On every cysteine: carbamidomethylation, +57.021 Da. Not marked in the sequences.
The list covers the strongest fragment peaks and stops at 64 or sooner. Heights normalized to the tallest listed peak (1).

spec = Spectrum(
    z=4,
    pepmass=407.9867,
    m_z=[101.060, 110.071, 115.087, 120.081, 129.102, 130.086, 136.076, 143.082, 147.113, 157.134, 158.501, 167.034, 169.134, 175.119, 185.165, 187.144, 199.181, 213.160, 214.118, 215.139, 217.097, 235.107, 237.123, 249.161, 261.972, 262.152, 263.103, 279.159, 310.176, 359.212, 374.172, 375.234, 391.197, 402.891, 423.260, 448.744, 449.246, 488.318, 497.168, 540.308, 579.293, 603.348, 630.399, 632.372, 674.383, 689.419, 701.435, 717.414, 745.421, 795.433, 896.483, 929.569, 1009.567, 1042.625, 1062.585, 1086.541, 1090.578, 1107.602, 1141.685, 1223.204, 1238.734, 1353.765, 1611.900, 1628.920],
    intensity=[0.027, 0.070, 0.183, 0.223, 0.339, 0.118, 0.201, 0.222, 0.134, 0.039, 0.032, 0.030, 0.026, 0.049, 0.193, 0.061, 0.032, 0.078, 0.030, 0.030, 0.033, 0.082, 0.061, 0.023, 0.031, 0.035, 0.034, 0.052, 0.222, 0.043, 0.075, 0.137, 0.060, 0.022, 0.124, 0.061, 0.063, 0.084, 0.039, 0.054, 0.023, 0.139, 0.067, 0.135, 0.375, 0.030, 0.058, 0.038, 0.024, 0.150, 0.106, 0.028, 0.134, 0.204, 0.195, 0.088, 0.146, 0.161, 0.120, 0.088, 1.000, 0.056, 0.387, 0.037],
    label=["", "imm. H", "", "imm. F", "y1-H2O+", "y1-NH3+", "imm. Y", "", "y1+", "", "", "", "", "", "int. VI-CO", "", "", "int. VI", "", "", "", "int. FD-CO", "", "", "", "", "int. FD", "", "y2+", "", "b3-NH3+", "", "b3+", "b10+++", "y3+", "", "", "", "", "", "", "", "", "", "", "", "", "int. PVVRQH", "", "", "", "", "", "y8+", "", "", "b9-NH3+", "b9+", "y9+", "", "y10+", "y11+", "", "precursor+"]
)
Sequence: KFDPVVRQHVIYK
Match confidence: high
Chemical formula: C77H121N21O18
Theoretical neutral mass: 1627.9198 Da
Explained intensity: 52%
Bonds covered: 8 of 12
Stretches of unproven order: K1-F2, V6-H9

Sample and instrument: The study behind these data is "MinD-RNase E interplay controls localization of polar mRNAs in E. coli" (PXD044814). Organism of origin: Escherichia coli. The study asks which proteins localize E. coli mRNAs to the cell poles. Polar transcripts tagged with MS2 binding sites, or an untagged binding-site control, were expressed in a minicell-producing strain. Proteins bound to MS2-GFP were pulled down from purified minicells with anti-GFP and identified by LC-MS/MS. Conditions of this sample: strain: chi1488 (minicell-producing); material: minicells (cell poles); extract: anti-GFP pull-down of MS2-GFP-bound RNA, on-bead tryptic digest. Enzyme: trypsin. The mass spectrometer was Q Exactive Plus. Fragment peaks have been charge-reduced to 1+ wherever their charge could be determined.